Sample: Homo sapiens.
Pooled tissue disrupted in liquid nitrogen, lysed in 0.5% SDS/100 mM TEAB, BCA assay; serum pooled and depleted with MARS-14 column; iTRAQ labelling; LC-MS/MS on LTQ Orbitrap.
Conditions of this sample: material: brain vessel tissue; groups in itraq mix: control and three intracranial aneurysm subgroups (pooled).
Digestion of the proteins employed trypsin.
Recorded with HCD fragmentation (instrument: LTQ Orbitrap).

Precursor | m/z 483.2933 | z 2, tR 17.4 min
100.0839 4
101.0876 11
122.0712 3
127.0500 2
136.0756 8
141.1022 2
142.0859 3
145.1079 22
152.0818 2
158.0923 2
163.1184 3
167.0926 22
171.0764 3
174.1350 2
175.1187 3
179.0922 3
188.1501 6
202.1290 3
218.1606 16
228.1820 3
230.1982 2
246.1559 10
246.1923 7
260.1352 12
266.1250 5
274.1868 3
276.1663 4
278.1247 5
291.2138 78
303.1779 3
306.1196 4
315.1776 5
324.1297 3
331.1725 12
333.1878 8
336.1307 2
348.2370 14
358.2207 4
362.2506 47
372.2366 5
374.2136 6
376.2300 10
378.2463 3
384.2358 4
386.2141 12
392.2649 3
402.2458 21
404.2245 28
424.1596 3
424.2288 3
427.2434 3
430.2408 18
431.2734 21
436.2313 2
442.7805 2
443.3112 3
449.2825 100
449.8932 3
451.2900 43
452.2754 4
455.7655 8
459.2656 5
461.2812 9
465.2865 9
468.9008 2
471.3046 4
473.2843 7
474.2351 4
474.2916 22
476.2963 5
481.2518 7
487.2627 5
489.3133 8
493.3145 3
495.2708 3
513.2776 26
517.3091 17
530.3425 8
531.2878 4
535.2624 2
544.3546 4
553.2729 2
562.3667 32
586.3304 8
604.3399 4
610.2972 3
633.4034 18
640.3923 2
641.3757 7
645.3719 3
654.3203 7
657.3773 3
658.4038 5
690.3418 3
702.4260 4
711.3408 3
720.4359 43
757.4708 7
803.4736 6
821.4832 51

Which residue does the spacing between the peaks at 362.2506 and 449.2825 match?
Gap of 87.0319 observed, consistent with residue mass 87.0320 for serine (S).

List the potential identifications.
  [+144.1021]-TSALSAK[+144.1021]	probable, 90%

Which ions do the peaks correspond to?
291.2138 → y1
362.2506 → y2
449.2825 → y3
562.3667 → y4
633.4034 → y5
720.4359 → y6
246.1559 → b1
333.1878 → b2
404.2245 → b3
517.3091 → b4
604.3399 → b5
274.1868 → y1-17
431.2734 → y3-18
544.3546 → y4-18
702.4260 → y6-18
315.1776 → b2-18
386.2141 → b3-18
586.3304 → b5-18
218.1606 → a1
376.2300 → a3
489.3133 → a4
474.2916 → parent-18^2
145.1079 → tag ion

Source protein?
DmX-like protein 2 (DMXL2, Q8TDJ6), residues 1914 to 1920; number of other genes with the same peptide: 1.

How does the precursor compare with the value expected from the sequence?
Since the calculated m/z is 483.2971, the error works out to -7.9 ppm.